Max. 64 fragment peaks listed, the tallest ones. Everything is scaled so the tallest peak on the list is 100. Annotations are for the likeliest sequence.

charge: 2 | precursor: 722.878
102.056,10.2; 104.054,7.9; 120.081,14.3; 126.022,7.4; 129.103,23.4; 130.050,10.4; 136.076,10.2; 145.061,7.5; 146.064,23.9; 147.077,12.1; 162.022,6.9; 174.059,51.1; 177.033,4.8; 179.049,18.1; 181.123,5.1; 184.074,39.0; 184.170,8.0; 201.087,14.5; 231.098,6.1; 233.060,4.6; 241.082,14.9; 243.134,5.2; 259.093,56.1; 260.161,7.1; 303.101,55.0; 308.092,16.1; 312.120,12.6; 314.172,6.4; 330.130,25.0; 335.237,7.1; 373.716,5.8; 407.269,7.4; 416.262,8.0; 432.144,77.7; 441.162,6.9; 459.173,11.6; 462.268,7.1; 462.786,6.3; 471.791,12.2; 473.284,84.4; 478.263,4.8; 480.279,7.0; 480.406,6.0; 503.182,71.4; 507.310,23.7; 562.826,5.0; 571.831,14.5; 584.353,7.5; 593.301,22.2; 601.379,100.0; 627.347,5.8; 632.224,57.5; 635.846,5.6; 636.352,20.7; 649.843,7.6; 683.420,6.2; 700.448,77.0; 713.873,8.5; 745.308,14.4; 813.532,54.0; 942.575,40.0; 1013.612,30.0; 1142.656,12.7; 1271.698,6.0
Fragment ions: {"y1 +Q": 147.077, "y2 +L": 260.161, "y3 +R": 416.262, "y4 +G": 473.284, "y5 +K": 601.379, "y6 +V": 700.448, "y7 +L": 813.532, "y7(2+)": 407.269, "y8 +E": 942.575, "y8(2+)": 471.791, "y9 +A": 1013.612, "y9(2+)": 507.310, "y10 +E": 1142.656, "y10(2+)": 571.831, "y11 +E": 1271.698, "y11(2+)": 636.352, "b1 +(ac)-M": 174.059, "b2 +E": 303.101, "b3 +E": 432.144, "b4 +A": 503.182, "b5 +E": 632.224, "b6 +L": 745.308, "b10(2+)": 593.301, "b11(2+) +L": 649.843, "y1-NH3": 130.050, "y2-NH3": 243.134, "y5-NH3": 584.353, "y6-NH3": 683.420, "y8-H2O(2+)": 462.786, "y10-H2O(2+)": 562.826, "y11-H2O(2+)": 627.347, "a1": 146.064, "precursor-H2O(2+)": 713.873, "internal-EA": 201.087, "internal-EE-CO": 231.098, "internal-EE-H2O": 241.082, "internal-EE": 259.093, "internal-EEA-H2O": 312.120, "internal-AEL": 314.172, "internal-EEA": 330.130, "internal-EEAE": 459.173, "Imm-E": 102.056, "Imm-M": 104.054}
Top candidate: (ac)-MEEAELVKGRLQ (prob. 0.99)
Mods: acetylation on the N-terminus
Theoretical neutral mass: 1443.7392 Da
Bond coverage: 11 of 11
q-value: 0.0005
Source protein: Palmdelphin (Palmd, Q9JHU2)
Order not fixed by the main ion series: none

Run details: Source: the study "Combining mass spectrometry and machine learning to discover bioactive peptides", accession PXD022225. Sample source (organism): Mus musculus. There was no protease digestion in this experiment. Which fragmentation method? HCD.